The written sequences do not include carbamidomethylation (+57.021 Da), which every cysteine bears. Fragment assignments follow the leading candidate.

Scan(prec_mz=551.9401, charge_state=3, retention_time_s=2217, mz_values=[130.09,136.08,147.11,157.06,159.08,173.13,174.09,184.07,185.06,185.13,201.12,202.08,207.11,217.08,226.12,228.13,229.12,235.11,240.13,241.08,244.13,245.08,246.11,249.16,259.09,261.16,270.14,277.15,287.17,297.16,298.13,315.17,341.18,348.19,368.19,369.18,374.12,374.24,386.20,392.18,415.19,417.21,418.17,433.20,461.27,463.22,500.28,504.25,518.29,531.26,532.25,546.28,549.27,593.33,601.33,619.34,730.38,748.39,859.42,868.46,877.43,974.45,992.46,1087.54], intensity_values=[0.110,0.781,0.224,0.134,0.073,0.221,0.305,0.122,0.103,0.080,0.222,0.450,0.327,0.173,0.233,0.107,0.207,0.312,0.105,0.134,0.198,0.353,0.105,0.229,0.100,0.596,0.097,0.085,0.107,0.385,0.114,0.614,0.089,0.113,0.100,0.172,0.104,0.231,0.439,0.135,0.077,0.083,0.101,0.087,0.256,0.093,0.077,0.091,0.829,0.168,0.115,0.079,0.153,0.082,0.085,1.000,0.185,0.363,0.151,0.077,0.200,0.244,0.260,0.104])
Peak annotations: y1 at 147.11, y2 at 261.16, y3 at 374.24, y4 at 461.27, y5 at 518.29, y6 at 619.34, y7 at 748.39, y8 at 877.43, y9 at 992.46, b2 at 202.08, b3 at 315.17, b4 at 386.20, b5 at 549.27, y1-NH3 at 130.09, y2-NH3 at 244.13, y5-H2O at 500.28, y6-H2O at 601.33, y7-H2O at 730.38, y8-H2O at 859.42, y9-H2O at 974.45, y10-H2O at 1087.54, b2-H2O at 184.07, b2-NH3 at 185.06, b3-H2O at 297.16, b4-H2O at 368.19, b4-NH3 at 369.18, b5-H2O at 531.26, b5-NH3 at 532.25, a2 at 174.09, a3 at 287.17, internal TG at 159.08, internal SI-CO at 173.13, internal IA at 185.13, internal SI at 201.12, internal AY-CO at 207.11, internal DE-CO at 217.08, internal LN at 228.13, internal LD at 229.12, internal AY at 235.11, internal EE-H2O at 241.08, internal DE at 245.08, internal TGS at 246.11, internal YL-CO at 249.16, internal EE at 259.09, internal YL at 277.15, internal IAY at 348.19, internal DEE at 374.12, internal YLD at 392.18, internal AYLD at 463.22, Y immonium at 136.08
Peptide matches:
* NSIAYLDEETGSLNK, probability 99%
Molecular formula: C70H112N18O28
Monoisotopic mass: 1652.7893 Da
Error: +5.5 ppm
Source protein: Collagen alpha-2(I) chain (Col1a2, Q01149)
Organism: Mus musculus
Measured neutral mass: 1652.798 Da
Residues whose order the peaks leave open: N1-S2

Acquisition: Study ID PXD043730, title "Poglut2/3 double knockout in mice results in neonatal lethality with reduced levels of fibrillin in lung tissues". Taxon: Mus musculus. Protein cleavage by trypsin. The measurements used Q Exactive as the mass spectrometer and HCD for fragmentation.